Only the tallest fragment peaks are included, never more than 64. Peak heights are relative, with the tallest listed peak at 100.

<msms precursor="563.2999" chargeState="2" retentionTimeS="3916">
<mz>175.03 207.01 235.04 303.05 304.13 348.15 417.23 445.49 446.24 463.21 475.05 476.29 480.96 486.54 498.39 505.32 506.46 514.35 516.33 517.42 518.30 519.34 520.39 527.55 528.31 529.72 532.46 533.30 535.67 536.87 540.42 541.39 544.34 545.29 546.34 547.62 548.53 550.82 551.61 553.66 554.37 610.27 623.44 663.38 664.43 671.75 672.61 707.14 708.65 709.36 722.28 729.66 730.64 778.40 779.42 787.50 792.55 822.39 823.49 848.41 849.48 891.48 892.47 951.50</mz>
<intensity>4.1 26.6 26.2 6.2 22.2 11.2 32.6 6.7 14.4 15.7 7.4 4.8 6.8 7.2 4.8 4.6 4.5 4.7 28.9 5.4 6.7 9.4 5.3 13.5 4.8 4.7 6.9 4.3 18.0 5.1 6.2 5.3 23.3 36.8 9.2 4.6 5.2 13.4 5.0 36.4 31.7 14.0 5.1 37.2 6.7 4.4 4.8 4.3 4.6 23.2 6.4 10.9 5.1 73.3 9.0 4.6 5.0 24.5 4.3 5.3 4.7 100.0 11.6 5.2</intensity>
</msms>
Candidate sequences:
#1 AYLDFVIER (confidence 0.99)
Modifications: none; Chemical formula: C53H80N12O15; Calculated monoisotopic mass: 1124.5866 Da; Intensity explained: 61%; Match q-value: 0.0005; Precursor neutral mass: 1124.585 Da; Stretches of unproven order: A1-Y2
Annotation: 175.03 -> y1+ | 207.01 -> a2+ | 235.04 -> b2+ | 304.13 -> y2+ | 348.15 -> b3+ | 417.23 -> y3+ | 446.24 -> y7++ | 463.21 -> b4+ | 498.39 -> y4-H2O+ | 516.33 -> y4+ | 517.42 -> y4+ 13C | 554.37 -> precursor-H2O++ | 610.27 -> b5+ | 663.38 -> y5+ | 664.43 -> y5+ 13C | 709.36 -> b6+ | 778.40 -> y6+ | 779.42 -> y6+ 13C | 822.39 -> b7+ | 823.49 -> b7+ 13C | 891.48 -> y7+ | 892.47 -> y7+ 13C | 951.50 -> b8+

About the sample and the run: Proteins were proteolysed with trypsin. Setup: LTQ Orbitrap Velos, CID. Fragment masses are of low resolution, good to about 0.5 m/z.